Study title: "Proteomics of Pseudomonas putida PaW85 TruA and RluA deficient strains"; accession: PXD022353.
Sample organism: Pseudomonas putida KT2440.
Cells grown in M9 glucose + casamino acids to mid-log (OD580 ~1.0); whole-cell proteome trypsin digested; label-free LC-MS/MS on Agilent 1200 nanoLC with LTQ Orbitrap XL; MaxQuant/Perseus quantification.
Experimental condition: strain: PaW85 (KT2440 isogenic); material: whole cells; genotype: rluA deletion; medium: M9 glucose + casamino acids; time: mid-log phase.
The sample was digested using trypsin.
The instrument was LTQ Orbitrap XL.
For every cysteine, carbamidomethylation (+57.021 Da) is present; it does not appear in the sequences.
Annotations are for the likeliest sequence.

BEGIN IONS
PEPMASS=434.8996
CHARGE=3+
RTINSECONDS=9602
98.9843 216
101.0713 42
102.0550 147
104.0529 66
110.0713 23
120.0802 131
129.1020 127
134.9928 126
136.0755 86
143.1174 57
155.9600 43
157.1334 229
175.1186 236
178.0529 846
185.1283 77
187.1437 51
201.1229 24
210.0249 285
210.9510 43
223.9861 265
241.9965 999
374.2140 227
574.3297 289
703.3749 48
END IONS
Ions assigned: 175.12 -> y1 +R; 374.21 -> y3 +AQ; 574.33 -> y5 +SL; 703.37 -> y6 +E; 185.13 -> b2 +AL; 157.13 -> a2; 101.07 -> imm(Q); 102.06 -> imm(E); 104.05 -> imm(M)
Hits:
1. ALMGNLESLAQR, probability 90%
Molecular formula: C54H95N17O18S | Theoretical neutral mass: 1301.6762 Da | Protein match: Peptidase (yegQ, Q88KT3) | Position in protein: 298-309 | Measured neutral mass: 1301.677 Da | Order not fixed by the main ion series: A1-L2, M3-L6, S8-L9, A10-Q11